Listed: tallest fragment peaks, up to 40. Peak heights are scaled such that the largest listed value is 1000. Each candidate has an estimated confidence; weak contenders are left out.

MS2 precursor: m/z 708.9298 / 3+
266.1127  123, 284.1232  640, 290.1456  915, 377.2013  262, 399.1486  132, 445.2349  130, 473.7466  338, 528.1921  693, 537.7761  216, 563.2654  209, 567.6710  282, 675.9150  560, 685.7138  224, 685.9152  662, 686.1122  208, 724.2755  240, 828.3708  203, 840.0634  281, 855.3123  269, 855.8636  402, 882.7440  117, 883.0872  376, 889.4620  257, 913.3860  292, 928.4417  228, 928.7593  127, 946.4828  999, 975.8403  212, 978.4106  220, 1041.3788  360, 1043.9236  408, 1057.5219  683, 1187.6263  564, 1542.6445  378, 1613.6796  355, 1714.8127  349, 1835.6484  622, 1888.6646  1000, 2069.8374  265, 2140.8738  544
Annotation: -
Best candidate: unknown

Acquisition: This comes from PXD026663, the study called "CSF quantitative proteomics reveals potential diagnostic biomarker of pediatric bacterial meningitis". The sample material stems from Homo sapiens. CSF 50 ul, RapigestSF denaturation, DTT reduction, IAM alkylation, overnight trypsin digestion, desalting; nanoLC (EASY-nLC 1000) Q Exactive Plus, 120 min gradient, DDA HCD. Experimental condition: material: cerebrospinal fluid. Proteolysis was carried out with trypsin. Multiply charged fragments may be listed at their singly charged m/z, since the data were charge-deconvoluted.